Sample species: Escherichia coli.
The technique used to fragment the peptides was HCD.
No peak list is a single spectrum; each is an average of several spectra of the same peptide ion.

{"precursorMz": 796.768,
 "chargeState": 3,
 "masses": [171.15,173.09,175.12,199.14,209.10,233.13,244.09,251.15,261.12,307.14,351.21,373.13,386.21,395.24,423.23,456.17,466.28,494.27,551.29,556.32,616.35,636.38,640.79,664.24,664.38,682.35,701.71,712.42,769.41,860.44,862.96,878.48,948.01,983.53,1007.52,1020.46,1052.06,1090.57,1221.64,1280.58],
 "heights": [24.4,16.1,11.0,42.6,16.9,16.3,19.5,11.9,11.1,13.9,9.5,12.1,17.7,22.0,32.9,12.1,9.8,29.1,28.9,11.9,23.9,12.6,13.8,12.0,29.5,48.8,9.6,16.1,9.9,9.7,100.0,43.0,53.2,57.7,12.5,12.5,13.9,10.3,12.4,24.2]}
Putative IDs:
* TALHAGIPQIVFGQGADRPVNAR (90%)
Modifications: none | Formula: C105H170N34O30 | Theoretical neutral mass: 2387.2822 Da | Bond coverage: 9 of 22 | Residues whose order the peaks leave open: T1-A2, P8-D17, P19-A22
Fragment assignments: y1 175.12, y5 556.32, y6 712.42, y16++ 862.96, y18++ 948.01, y19++ 983.53, y20++ 1052.06, y20+++ 701.71, b2 173.09, b4 423.23, b5 494.27, b6 551.29, b7 664.38, b12-NH3++ 616.35, a4 395.24, a5 466.28, a7 636.38, HA internal 209.10, GAD internal 244.09, LH internal 251.15